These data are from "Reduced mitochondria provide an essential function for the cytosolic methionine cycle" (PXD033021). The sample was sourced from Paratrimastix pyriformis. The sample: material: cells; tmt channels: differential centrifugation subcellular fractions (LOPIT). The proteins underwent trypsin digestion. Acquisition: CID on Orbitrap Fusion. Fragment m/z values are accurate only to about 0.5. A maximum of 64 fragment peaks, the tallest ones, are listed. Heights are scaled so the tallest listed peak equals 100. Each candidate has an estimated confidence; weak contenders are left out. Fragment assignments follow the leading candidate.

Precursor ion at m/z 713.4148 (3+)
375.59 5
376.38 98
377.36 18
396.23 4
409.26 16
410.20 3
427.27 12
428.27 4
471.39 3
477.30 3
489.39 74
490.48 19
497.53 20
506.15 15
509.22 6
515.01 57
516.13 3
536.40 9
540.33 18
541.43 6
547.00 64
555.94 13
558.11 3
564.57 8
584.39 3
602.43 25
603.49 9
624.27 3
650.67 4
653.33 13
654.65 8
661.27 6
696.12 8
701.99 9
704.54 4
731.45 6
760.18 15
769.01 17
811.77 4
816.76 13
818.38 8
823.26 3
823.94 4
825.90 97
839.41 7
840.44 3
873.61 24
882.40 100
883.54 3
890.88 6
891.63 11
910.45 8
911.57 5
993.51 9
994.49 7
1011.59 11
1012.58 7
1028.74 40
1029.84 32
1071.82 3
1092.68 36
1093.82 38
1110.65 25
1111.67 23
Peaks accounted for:
mz,ion
376.38,y1
489.39,y2
602.43,y3
731.45,y4
1028.74,y7
515.01,y7++
564.57,y8++
650.67,y10++
396.23,b4
509.22,b5
624.27,b6
839.41,b9
910.45,b10
1011.59,b11
1110.65,b12
555.94,b12++
704.54,b15++
769.01,b16++
825.90,b17++
882.40,b18++
471.39,y2-H2O
993.51,b11-H2O
497.53,b11-H2O++
547.00,b12-H2O++
760.18,b16-H2O++
377.36,y1 13C
490.48,y2 13C
603.49,y3 13C
840.44,b9 13C
911.57,b10 13C
994.49,b11-H2O 13C
1029.84,y7 13C
Rank 1: NPLALDSGAATVPLSELLK[TMT6plex] (prob. 99%)
Elemental formula: C93[13C]4H165N22[15N]O30
Theoretical neutral mass: 2137.2197 Da
Precursor mass error: +1.3 ppm
Bond coverage: 11 of 18
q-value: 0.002